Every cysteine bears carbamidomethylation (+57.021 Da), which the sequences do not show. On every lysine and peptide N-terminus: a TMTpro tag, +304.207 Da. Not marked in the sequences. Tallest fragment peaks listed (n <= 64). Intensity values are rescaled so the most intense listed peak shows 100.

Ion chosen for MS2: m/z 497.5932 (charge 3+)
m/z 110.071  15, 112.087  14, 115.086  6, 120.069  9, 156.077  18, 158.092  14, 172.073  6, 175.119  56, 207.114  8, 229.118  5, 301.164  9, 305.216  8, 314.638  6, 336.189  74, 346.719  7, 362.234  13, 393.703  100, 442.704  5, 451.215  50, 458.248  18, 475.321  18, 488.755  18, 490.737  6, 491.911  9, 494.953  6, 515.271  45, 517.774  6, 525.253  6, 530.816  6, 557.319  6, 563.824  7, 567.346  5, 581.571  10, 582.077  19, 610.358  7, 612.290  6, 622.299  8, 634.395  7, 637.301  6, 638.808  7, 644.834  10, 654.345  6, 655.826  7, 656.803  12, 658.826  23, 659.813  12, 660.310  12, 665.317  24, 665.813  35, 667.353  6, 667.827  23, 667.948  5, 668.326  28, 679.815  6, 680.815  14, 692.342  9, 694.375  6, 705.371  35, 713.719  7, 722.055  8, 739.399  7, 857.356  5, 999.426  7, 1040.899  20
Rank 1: GLDDDRGPWR (99%)
Chemical formula: C58[13C]7H100N18[15N]2O20
Theoretical neutral mass: 1489.7598 Da
Precursor mass error: -1.4 ppm
Intensity explained: 53%
Backbone bonds with an ion: 8 of 9
Protein match: Eukaryotic translation initiation factor 3 subunit A (EIF3A, Q14152)
Location: 1112-1121
Organism: Homo sapiens
Order not shown by the fragments: P8-W9
Peak labels: 112.087 imm(R-NH3) | 158.092 y1-NH3 | 175.119 y1 | 229.118 internal-LD | 305.216 intact tag | 336.189 y5++ | 362.234 b1 | 393.703 y6++ | 442.704 y7-NH3++ | 451.215 y7++ | 458.248 y3 | 475.321 b2 | 488.755 b6++ | 491.911 parent-NH3+++ | 515.271 y4 | 654.345 y5-NH3 | 658.826 b9++ | 705.371 b4 | 999.426 y8-NH3

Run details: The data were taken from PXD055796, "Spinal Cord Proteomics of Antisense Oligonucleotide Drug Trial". The sample was taken from Homo sapiens. Sample conditions: run type: fraction series; material: spinal cord tissue; extract: high-pH reversed-phase peptide fraction; fraction: 54. Proteolysis was carried out with trypsin. Instrument = Orbitrap Astral; fragmentation = HCD.